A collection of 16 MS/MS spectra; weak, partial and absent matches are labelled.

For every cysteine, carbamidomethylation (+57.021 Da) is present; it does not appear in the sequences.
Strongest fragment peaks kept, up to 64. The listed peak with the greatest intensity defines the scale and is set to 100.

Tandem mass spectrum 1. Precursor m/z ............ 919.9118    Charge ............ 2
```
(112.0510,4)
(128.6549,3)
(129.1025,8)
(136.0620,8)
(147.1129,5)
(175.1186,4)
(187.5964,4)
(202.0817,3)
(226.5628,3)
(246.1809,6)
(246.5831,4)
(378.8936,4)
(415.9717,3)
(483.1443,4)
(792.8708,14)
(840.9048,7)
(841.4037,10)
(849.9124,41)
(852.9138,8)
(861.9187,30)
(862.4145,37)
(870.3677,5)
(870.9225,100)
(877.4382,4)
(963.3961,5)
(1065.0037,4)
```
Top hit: unidentified

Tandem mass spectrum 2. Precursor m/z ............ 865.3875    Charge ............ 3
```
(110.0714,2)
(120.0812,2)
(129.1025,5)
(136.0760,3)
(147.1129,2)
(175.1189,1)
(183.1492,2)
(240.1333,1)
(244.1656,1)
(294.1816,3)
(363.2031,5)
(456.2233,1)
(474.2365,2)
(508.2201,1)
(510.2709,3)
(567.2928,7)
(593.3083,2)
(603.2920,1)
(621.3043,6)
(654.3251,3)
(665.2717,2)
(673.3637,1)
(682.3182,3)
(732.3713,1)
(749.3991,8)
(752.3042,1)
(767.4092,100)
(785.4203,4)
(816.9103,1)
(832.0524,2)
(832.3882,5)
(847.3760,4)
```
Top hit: no confident match

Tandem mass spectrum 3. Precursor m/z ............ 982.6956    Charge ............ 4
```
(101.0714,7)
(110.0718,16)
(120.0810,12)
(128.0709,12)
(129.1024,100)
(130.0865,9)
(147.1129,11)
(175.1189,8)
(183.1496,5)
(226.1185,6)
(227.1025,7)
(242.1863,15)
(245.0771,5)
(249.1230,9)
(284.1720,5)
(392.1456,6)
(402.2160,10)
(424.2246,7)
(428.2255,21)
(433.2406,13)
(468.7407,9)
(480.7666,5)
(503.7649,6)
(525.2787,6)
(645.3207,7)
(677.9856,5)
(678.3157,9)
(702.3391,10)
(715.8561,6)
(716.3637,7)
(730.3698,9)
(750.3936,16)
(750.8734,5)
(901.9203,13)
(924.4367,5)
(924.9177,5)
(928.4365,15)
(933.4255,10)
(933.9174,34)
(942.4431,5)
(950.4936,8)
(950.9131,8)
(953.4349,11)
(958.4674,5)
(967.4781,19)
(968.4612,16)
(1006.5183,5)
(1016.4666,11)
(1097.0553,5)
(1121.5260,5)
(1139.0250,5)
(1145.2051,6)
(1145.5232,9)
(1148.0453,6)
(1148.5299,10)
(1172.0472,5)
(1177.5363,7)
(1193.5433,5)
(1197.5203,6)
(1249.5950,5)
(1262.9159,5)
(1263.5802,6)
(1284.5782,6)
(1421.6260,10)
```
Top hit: unassigned

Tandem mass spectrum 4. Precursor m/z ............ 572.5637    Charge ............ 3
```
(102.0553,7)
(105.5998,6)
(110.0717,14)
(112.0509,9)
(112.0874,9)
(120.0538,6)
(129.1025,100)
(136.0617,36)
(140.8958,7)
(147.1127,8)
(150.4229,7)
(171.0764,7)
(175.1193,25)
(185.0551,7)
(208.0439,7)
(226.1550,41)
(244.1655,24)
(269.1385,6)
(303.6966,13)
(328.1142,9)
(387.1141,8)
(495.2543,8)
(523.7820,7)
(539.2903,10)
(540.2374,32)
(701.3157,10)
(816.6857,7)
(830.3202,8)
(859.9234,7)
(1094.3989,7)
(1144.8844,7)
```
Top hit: none found

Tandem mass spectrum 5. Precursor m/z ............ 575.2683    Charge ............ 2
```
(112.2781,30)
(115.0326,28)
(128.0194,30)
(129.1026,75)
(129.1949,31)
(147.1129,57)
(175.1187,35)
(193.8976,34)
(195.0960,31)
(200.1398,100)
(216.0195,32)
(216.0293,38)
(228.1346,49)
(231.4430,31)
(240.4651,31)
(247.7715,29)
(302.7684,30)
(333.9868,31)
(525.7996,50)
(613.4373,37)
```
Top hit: unknown

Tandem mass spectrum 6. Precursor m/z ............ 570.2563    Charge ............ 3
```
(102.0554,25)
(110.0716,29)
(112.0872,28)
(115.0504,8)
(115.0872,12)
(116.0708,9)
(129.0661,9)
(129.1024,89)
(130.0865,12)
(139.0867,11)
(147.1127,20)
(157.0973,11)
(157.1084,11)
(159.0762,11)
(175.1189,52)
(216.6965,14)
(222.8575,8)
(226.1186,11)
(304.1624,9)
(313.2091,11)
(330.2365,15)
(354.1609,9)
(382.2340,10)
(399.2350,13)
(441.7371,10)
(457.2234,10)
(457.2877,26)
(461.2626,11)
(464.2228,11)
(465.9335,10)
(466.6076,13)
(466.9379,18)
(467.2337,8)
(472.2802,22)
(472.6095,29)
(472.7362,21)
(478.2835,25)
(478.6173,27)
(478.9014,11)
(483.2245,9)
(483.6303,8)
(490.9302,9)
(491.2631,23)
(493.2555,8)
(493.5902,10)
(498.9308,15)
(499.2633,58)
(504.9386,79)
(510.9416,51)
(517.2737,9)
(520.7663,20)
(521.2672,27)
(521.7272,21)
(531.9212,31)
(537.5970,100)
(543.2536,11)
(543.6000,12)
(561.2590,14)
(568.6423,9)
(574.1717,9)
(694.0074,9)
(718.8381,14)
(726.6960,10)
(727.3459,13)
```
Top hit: unidentified

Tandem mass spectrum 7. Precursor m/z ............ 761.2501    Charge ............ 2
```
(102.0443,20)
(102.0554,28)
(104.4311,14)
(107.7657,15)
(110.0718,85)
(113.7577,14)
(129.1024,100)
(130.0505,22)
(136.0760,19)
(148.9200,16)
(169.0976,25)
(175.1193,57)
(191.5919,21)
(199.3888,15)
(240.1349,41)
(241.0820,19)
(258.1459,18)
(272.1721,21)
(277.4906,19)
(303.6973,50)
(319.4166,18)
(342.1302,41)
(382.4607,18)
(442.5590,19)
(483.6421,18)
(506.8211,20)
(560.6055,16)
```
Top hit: no reliable match

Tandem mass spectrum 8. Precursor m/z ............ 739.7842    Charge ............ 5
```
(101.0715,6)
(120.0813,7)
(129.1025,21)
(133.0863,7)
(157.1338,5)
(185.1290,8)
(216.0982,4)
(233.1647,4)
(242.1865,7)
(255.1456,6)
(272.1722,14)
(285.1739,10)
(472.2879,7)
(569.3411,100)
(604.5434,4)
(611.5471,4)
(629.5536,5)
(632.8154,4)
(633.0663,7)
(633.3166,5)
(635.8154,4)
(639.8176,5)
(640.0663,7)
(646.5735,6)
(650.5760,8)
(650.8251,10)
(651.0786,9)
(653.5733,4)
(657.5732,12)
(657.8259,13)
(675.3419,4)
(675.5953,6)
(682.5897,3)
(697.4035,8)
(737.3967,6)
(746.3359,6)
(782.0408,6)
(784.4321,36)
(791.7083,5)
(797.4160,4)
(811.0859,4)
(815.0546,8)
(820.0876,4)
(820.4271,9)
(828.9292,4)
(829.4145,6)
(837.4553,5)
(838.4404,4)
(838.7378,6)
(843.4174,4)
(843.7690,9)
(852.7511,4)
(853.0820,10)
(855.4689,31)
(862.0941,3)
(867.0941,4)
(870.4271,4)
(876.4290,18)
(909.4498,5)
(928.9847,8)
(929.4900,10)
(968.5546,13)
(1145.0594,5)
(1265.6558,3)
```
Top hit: none found

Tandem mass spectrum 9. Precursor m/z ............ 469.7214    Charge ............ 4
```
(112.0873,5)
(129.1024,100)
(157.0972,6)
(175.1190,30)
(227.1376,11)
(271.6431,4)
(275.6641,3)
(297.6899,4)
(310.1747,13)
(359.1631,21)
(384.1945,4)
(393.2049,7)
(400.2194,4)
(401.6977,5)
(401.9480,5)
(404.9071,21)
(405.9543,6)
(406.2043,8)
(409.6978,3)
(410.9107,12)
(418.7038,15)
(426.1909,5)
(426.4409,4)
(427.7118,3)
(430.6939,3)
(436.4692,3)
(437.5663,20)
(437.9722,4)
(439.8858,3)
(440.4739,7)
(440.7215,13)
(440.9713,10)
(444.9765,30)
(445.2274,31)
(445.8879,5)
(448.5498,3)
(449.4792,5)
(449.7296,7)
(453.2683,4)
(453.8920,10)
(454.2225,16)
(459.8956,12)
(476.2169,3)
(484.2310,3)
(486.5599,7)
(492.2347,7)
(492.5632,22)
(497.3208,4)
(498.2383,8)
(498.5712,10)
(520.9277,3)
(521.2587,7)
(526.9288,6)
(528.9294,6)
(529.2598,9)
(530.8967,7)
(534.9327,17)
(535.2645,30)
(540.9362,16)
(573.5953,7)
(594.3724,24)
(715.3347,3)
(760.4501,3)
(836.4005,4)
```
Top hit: not identified

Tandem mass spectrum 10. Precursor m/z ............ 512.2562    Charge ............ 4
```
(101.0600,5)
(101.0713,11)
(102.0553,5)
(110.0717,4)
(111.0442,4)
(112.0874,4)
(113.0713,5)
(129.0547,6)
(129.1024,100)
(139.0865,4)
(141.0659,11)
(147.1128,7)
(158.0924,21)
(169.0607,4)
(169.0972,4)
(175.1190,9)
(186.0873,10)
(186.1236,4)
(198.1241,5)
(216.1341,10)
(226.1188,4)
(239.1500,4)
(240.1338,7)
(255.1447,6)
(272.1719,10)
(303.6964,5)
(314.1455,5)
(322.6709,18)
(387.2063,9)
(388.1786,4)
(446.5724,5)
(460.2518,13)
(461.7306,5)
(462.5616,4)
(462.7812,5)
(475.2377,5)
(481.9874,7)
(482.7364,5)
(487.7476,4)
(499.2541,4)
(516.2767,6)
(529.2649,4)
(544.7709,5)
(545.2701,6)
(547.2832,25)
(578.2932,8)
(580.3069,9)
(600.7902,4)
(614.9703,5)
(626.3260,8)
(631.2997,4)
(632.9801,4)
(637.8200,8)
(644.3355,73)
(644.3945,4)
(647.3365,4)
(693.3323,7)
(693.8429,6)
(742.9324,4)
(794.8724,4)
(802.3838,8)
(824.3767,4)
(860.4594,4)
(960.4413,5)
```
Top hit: unassigned

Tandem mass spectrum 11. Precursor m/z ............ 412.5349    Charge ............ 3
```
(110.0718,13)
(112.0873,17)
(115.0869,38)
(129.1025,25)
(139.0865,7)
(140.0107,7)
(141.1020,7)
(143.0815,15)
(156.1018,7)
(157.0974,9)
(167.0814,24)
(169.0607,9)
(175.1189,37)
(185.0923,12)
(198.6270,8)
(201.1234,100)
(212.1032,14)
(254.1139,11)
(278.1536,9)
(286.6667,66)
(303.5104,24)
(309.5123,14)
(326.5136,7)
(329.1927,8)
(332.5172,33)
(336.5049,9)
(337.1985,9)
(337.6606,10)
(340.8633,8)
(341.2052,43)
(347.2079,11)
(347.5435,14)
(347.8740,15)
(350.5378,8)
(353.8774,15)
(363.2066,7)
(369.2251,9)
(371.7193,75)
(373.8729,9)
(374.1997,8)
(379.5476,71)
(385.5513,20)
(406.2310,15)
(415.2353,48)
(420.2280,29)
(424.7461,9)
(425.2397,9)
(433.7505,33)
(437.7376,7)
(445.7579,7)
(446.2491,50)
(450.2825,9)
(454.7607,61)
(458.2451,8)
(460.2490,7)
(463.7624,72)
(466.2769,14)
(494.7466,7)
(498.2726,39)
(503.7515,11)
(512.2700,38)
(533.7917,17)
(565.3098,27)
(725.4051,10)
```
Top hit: AAS[+79.9663]PSPQSVRR, medium, 80% / AASPS[+79.9663]PQSVRR, very low, 15%
Same sequence; the site is what is uncertain.
What each peak is under the best match: 175.12: y1 +R, 371.72: y6(2+), 415.24: y7(2+) +S, 463.76: y8(2+) +P, 309.51: y8(3+), 143.08: b2 +AA, 725.41: y6-NH3, 363.21: y6-NH3(2+), 406.23: y7-H2O(2+), 454.76: y8-H2O(2+), 498.27: y9-H3PO4(2+), 533.79: y10-H3PO4(2+), 212.10: b3-H3PO4, 115.09: a2, 112.09: immonium R-NH3

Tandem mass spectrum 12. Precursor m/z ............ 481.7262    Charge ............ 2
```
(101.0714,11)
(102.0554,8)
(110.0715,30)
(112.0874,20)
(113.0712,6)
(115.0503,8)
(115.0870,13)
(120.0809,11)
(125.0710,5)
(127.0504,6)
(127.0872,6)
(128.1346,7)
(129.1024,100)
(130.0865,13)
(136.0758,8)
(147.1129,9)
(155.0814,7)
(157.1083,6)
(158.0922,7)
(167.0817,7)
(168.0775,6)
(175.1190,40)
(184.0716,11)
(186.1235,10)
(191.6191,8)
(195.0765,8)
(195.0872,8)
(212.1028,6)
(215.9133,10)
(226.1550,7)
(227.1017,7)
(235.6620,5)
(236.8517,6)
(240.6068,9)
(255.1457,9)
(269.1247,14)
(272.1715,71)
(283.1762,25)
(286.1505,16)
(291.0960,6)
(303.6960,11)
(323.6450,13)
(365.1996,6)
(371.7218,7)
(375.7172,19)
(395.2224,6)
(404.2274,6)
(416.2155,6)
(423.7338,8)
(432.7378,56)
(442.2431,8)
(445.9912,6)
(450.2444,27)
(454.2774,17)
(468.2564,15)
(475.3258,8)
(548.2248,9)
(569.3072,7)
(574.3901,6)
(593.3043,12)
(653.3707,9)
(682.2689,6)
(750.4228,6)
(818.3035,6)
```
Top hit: GPGT[+79.9663]IGQPR, high, 99%
What each peak is: 175.12: y1 +R, 272.17: y2 +P, 155.08: b2 +GP, 212.10: b3 +G, 157.11: y1-H2O, 158.09: y1-NH3, 255.15: y2-NH3, 653.37: y6-H3PO4, 404.23: y8-H3PO4(2+), 593.30: b7-H3PO4, 127.09: a2, 432.74: parent-H3PO4(2+), 101.07: immonium Q, 112.09: immonium R-NH3

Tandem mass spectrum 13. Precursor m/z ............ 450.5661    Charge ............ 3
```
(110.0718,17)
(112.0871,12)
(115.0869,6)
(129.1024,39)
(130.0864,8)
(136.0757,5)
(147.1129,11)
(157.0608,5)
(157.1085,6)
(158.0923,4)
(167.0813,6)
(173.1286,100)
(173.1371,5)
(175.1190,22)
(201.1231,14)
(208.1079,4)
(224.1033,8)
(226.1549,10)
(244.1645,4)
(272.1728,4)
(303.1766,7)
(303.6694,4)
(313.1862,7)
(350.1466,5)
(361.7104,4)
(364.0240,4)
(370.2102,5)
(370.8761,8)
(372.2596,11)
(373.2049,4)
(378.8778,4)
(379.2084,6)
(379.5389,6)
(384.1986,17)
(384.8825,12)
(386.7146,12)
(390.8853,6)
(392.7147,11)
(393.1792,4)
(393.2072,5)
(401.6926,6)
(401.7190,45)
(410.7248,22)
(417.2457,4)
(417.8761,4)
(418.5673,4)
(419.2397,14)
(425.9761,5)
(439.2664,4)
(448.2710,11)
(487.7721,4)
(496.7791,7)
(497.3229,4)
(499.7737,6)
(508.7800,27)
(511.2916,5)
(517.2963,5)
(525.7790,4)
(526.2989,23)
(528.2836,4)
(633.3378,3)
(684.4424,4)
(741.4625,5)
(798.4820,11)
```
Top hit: SLSS[+79.9663]PGGPSKPKK, medium, 75% / SLS[+79.9663]SPGGPSKPKK, very low, 20%
Same sequence; the site is what is uncertain.
What each peak is under the best match: 147.11: y1 +K, 372.26: y3 +PK, 684.44: y6 +PSK, 741.46: y7 +G, 798.48: y8 +G, 448.27: y9(2+) +P, 201.12: b2 +SL, 129.10: y1-H2O, 130.09: y1-NH3, 439.27: y9-H2O(2+), 526.30: y11-H3PO4(2+), 173.13: a2, 313.19: internal PSK, 370.21: internal GPSK

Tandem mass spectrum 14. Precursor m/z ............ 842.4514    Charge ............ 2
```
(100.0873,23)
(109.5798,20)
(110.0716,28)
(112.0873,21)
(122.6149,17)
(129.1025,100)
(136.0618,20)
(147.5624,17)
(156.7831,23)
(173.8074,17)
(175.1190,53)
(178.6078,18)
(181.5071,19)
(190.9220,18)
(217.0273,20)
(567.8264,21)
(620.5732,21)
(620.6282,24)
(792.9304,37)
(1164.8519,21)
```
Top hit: unassigned

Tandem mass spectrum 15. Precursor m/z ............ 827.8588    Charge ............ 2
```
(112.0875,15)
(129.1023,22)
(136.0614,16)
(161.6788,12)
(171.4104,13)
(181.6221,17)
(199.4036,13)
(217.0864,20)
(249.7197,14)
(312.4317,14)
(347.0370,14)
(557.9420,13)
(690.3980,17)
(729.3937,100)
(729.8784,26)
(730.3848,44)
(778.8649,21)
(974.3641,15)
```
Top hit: unidentified

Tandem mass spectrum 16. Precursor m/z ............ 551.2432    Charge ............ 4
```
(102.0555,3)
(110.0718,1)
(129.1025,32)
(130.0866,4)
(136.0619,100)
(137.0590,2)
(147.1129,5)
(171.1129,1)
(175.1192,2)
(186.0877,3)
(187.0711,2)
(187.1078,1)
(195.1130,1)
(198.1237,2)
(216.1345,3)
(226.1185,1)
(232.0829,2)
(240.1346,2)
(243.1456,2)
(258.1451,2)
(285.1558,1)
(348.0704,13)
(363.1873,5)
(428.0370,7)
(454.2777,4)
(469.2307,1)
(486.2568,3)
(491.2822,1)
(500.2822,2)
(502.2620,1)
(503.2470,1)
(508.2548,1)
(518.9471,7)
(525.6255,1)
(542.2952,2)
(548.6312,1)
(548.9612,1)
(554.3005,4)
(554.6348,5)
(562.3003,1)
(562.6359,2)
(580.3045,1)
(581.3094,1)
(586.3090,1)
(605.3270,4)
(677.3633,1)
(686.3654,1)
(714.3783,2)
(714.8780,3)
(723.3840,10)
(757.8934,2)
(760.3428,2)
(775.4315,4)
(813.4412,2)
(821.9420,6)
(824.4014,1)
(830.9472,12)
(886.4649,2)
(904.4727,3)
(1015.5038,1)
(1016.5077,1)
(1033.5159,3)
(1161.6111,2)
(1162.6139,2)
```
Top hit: unassigned

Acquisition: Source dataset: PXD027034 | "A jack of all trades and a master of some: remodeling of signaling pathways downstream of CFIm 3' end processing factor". The specimen is from Homo sapiens. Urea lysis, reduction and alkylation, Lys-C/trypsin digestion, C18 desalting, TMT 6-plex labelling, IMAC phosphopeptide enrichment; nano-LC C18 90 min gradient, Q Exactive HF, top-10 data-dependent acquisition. Spectra were acquired on Q Exactive HF.